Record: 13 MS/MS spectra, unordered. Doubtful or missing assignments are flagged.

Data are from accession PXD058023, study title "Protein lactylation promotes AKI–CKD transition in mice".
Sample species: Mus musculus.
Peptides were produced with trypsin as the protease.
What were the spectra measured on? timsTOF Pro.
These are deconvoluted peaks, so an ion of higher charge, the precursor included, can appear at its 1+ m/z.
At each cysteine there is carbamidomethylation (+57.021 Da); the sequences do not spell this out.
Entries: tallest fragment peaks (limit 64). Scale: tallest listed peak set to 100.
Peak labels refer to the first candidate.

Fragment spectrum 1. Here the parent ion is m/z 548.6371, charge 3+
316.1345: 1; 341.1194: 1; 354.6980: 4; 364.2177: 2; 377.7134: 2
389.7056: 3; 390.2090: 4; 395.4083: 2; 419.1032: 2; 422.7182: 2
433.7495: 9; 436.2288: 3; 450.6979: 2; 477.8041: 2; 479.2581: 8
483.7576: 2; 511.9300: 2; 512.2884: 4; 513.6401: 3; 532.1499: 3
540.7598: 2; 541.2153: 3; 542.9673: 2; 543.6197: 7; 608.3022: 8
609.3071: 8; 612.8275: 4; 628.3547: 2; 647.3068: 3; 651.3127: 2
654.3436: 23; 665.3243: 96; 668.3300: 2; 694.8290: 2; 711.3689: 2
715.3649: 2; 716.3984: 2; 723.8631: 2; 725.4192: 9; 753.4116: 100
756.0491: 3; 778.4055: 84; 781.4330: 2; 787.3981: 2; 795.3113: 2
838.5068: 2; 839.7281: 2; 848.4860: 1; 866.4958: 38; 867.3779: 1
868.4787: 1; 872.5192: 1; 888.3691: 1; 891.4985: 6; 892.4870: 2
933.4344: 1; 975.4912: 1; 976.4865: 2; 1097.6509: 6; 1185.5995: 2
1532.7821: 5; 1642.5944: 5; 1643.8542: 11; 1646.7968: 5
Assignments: 389.71 [y8^2]; 433.75 [b7^2]; 479.26 [y5]; 542.97 [prec-NH3^3]; 608.30 [y6]; 647.31 [y7-H2O]; 654.34 [b5]; 665.32 [y7]; 725.42 [a6]; 753.41 [b6]; 778.41 [y8]; 848.49 [b7-H2O]; 866.50 [b7]; 891.50 [y9]
Candidate: VPK(+86.04)ENVLIGEGAGFK
ID confidence: very weak, 30%
Other candidates: something unlisted, moderate, 70%

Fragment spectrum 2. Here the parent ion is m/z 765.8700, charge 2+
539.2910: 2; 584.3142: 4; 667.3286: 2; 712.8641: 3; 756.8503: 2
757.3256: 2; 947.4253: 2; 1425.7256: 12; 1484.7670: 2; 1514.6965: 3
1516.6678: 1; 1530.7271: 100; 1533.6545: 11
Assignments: none made
Candidate: none found

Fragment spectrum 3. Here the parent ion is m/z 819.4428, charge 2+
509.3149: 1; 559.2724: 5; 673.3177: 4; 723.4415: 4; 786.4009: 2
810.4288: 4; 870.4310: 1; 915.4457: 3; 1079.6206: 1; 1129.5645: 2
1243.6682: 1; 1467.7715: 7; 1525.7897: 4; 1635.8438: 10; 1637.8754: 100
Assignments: 509.31 [b5]; 559.27 [y5]; 673.32 [y6]; 723.44 [b6]; 786.40 [y7]; 810.43 [prec-H2O^2]; 915.45 [y8]; 1079.62 [b9]; 1129.56 [y9]; 1467.77 [y12]; 1637.88 [prec]
Candidate: IGPQLK(+86.04)ELNPEEGK
ID confidence: weak, 40%
Other candidates: something unlisted, weak, 60%

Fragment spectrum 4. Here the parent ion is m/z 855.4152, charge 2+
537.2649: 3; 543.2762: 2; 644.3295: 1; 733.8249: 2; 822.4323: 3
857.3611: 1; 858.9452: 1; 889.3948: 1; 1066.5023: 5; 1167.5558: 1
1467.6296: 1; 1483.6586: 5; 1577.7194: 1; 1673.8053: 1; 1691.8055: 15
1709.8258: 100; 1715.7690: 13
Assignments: 537.26 [y4]; 543.28 [b5]; 644.33 [b6]; 733.82 [y12-NH3^2]; 822.43 [y6]; 1066.50 [y8]; 1167.56 [y9]; 1483.66 [y12]; 1709.83 [prec]
Candidate: LLSDNTDEAK(+86.04)DFQK
ID confidence: weak, 40%
Other candidates: something unlisted, weak, 60%

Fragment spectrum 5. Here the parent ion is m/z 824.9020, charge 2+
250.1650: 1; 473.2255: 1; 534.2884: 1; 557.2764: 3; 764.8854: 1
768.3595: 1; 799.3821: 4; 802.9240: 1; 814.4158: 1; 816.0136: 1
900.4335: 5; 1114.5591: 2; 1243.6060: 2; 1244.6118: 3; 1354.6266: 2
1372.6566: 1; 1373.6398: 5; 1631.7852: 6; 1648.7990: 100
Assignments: 557.28 [y4]; 768.36 [y12^2]; 799.38 [y7]; 900.43 [y8]; 1114.56 [y9]; 1243.61 [y10]; 1354.63 [y11-H2O]; 1372.66 [y11]; 1648.80 [prec]
Candidate: LYEEK(+86.04)TGNAWHSK
ID confidence: weak, 40%
Other candidates: something unlisted, weak, 60%

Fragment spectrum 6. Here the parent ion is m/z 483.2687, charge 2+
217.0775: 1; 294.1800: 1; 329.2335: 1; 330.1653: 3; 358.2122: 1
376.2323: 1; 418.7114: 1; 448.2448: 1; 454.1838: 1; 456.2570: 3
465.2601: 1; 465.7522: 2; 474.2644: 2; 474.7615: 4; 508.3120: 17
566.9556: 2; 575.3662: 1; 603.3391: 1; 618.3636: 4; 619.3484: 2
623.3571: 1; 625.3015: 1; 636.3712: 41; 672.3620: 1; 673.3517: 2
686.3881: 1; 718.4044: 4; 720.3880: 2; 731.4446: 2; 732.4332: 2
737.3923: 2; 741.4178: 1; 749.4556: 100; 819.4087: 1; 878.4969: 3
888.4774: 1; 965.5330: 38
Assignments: 294.18 [y2]; 330.17 [b3]; 474.26 [prec-H2O^2]; 508.31 [y3]; 618.36 [y4-H2O]; 619.35 [y4-NH3]; 636.37 [y4]; 672.36 [b5]; 732.43 [y5-NH3]; 749.46 [y5]; 878.50 [y6]; 965.53 [prec]
Candidate: SELQK(+86.04)FK
ID confidence: strong, 90%
Modified residues: hydroxyisobutyrylation on K5
Explained intensity: 84%
Bonds covered: 5 of 6
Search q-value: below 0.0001

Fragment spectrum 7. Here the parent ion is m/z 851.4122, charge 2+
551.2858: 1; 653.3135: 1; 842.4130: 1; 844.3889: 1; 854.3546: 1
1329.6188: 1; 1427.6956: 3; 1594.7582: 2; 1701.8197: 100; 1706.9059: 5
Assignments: 842.41 [prec-H2O^2]; 844.39 [y6]; 1329.62 [y10]; 1701.82 [prec]
Candidate: SWVAAEK(+86.04)MYHTHR
ID confidence: very weak, 35%
Other candidates: something unlisted, moderate, 65%

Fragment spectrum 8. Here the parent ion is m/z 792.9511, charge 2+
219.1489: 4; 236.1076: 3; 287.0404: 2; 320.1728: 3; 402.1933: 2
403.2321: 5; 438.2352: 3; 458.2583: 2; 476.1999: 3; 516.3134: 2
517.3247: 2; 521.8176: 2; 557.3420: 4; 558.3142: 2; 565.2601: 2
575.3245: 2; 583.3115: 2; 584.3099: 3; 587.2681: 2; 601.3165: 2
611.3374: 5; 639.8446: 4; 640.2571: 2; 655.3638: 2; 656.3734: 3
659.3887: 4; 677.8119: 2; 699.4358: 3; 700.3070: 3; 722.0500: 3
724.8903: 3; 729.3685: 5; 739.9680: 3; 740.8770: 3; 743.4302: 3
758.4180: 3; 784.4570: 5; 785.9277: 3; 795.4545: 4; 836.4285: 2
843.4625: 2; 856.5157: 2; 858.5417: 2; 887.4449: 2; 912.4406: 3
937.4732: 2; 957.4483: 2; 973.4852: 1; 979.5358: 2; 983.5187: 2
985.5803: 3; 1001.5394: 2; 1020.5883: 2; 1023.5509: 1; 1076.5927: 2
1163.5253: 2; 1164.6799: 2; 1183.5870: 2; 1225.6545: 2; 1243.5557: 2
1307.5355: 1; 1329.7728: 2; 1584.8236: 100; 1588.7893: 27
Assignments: 403.23 [y4]; 516.31 [y5]; 583.31 [b5-H2O]; 601.32 [b5]; 655.36 [y11-H2O^2]; 729.37 [b6]; 743.43 [y7]; 856.52 [y8]; 1164.68 [b10-H2O]
Candidate: SAVEK(+86.04)QLNLIAQGK
ID confidence: weak, 40%
Other candidates: something unlisted, weak, 60%

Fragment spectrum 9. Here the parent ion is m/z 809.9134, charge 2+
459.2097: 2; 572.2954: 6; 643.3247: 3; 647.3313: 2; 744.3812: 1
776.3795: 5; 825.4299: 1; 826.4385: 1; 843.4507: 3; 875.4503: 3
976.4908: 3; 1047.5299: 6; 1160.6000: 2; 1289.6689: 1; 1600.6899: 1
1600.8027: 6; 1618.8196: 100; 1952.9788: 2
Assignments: 459.21 [b3]; 572.30 [b4]; 643.32 [b5]; 647.33 [y6]; 744.38 [b6]; 776.38 [y7]; 825.43 [b7-H2O]; 826.44 [b7-H2O iso1]; 843.45 [b7]; 875.45 [y8]; 976.49 [y9]; 1047.53 [y10]; 1160.60 [y11]; 1289.67 [y12]; 1618.82 [prec]
Candidate: K(+86.04)DEIATVETINN(+0.98)GK
ID confidence: very weak, 35%
Other candidates: K(+86.04)DEIATVETIN(+0.98)NGK, very weak, 5%; something unlisted, weak, 60%

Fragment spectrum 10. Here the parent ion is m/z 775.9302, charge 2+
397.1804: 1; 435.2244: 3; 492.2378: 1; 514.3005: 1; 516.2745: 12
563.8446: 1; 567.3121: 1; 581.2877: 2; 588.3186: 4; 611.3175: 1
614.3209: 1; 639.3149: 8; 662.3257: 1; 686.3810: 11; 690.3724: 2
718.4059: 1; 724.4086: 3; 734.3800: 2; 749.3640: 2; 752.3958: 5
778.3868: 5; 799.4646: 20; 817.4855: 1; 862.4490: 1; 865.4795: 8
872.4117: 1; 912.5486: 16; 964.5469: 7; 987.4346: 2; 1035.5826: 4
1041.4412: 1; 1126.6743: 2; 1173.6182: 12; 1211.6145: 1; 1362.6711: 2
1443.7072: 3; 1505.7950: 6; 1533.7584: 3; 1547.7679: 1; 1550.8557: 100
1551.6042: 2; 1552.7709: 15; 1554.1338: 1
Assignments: 435.22 [internal GYK(+86.04)]; 516.27 [y6]; 563.84 [y11^2]; 611.32 [a5]; 639.31 [b5]; 686.38 [y8]; 734.38 [b6-H2O]; 752.40 [b6]; 799.46 [y9]; 865.48 [b7]; 912.55 [y10]; 964.55 [b8]; 1035.58 [b9]; 1126.67 [y11]; 1550.86 [prec]
Candidate: FGGYK(+86.04)LLVAPASGGK
ID confidence: weak, 40%
Other candidates: something unlisted, weak, 60%

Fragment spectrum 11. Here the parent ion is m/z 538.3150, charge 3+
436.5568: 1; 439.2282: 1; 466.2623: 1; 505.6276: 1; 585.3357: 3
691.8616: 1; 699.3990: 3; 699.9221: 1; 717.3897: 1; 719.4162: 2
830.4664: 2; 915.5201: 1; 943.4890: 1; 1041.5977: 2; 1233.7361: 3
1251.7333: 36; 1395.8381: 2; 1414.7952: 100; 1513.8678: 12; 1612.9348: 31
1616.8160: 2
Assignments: 439.23 [internal LTSH]; 585.34 [y5]; 915.52 [b7]; 1041.60 [y8]; 1251.73 [y10]; 1414.80 [y11]; 1513.87 [y12]; 1612.93 [prec]
Candidate: VVYPLEK(+86.04)LLTSHK
ID confidence: strong, 90%
Modified residues: hydroxyisobutyrylation on K7
Explained intensity: 89%
Bonds covered: 6 of 12
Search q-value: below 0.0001

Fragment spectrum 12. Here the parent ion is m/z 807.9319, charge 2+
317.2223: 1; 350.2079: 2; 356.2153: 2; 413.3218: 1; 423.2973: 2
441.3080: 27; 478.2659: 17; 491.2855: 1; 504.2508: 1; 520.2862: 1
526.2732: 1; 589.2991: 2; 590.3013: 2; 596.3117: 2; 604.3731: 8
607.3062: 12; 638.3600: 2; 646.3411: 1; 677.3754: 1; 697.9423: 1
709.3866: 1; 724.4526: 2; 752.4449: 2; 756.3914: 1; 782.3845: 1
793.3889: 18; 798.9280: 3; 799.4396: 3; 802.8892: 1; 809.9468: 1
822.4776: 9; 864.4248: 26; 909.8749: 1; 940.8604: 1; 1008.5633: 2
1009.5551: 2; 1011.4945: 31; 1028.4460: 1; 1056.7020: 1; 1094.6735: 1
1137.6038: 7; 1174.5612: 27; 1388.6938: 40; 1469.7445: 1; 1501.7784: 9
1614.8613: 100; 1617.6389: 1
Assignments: 423.30 [b3-H2O]; 441.31 [b3]; 478.27 [y4]; 491.29 [internal LK(+86.04)Y]; 589.30 [y5-H2O]; 596.31 [internal K(+86.04)YFA]; 604.37 [b4]; 607.31 [y5]; 638.36 [internal LK(+86.04)YF]; 793.39 [y6]; 798.93 [prec-H2O^2]; 822.48 [b6]; 864.42 [y7]; 1008.56 [b7]; 1011.49 [y8]; 1137.60 [b8]; 1174.56 [y9]; 1388.69 [y10]; 1501.78 [y11]; 1614.86 [prec]
Candidate: ILK(+86.04)YFAWEPSFK
ID confidence: strong, 90%
Modified residues: hydroxyisobutyrylation on K3
Explained intensity: 90%
Bonds covered: 8 of 11
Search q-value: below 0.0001

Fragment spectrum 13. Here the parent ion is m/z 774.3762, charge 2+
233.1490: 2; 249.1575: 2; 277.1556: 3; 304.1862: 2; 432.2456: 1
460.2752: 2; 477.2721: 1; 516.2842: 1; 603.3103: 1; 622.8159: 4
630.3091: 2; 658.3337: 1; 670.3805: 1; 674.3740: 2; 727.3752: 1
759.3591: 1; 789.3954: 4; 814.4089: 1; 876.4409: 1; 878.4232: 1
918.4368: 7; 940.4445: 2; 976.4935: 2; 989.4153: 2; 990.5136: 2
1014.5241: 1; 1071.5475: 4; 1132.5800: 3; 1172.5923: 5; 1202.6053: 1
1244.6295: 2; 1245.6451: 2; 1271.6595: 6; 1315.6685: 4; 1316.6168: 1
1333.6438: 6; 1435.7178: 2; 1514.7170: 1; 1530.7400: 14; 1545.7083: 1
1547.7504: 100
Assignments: 460.28 [y4]; 630.31 [b5]; 658.33 [y11-H2O^2]; 674.37 [y6]; 759.36 [b6]; 789.40 [y7]; 918.44 [y8]; 989.42 [b8]; 1132.58 [y9]; 1316.62 [y11-NH3]; 1333.64 [y11]; 1547.75 [prec]
Candidate: VDSNK(+86.04)EDDVAELK
ID confidence: strong, 90%
Modified residues: hydroxyisobutyrylation on K5
Explained intensity: 64%
Bonds covered: 7 of 12
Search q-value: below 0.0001